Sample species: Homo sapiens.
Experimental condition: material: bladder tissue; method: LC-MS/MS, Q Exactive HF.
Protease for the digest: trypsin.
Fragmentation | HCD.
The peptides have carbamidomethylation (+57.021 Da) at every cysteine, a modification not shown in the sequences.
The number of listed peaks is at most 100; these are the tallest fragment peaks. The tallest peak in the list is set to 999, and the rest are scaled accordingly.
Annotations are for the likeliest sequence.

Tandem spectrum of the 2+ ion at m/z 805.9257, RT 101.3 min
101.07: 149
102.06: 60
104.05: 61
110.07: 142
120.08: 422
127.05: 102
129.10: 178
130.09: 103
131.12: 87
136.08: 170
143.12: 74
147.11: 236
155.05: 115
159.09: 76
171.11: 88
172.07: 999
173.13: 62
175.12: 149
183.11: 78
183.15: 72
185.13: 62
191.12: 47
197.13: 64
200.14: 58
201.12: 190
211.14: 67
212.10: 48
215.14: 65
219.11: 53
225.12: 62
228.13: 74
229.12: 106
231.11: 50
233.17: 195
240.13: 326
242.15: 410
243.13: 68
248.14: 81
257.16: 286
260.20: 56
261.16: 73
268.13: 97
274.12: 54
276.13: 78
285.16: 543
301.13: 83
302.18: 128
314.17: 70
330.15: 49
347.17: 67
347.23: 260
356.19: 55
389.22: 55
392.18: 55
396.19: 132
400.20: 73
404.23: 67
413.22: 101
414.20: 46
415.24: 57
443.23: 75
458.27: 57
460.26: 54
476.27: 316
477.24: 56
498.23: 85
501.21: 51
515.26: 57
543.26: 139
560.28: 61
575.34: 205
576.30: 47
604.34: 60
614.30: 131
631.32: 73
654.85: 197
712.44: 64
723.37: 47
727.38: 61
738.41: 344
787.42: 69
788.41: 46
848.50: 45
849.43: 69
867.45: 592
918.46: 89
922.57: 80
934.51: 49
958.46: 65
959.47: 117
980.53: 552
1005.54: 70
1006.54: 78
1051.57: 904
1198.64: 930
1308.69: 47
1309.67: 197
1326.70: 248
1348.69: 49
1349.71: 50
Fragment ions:
m/z 147.11: y1 +K
m/z 260.20: y2 +L
m/z 347.23: y3 +S
m/z 476.27: y4 +E
m/z 575.34: y5 +V
m/z 738.41: y6 +Y
m/z 867.45: y7 +E
m/z 980.53: y8 +I
m/z 1051.57: y9 +A
m/z 1198.64: y10 +F
m/z 1326.70: y11 +Q
m/z 172.07: b2 +GN
m/z 285.16: b3 +I
m/z 413.22: b4 +Q
m/z 560.28: b5 +F
m/z 631.32: b6 +A
m/z 129.10: y1-H2O
m/z 130.09: y1-NH3
m/z 458.27: y4-H2O
m/z 849.43: y7-H2O
m/z 1308.69: y11-H2O
m/z 1309.67: y11-NH3
m/z 654.85: y11-H2O^2
m/z 155.05: b2-NH3
m/z 268.13: b3-NH3
m/z 396.19: b4-NH3
m/z 543.26: b5-NH3
m/z 614.30: b6-NH3
m/z 727.38: b7-NH3
m/z 257.16: a3
m/z 173.13: internal-SL-CO
m/z 183.11: internal-SL-H2O
m/z 185.13: internal-AI
m/z 191.12: internal-FA-CO
m/z 200.14: internal-NI-CO
m/z 201.12: internal-SL
m/z 215.14: internal-IE-CO
m/z 219.11: internal-FA
m/z 225.12: internal-IE-H2O
m/z 228.13: internal-NI
m/z 229.12: internal-VE
m/z 242.15: internal-IQ
m/z 243.13: internal-IE
m/z 248.14: internal-QF-CO
m/z 276.13: internal-QF
m/z 314.17: internal-AIE
m/z 347.17: internal-QFA
m/z 356.19: internal-NIQ
m/z 389.22: internal-IQF
m/z 392.18: internal-EYV
m/z 460.26: internal-IQFA
m/z 477.24: internal-AIEY
m/z 101.07: immonium Q
m/z 102.06: immonium E
m/z 120.08: immonium F
m/z 136.08: immonium Y
Possible identities:
- GNIQFAIEYVESLK	99%
PTMs: none
Share of listed intensity explained: 76%
From protein: Synaptotagmin-like protein 2 (SYTL2, Q9HCH5)
Protein positions: 630-643
Species: Homo sapiens
Observed mass: 1609.837 Da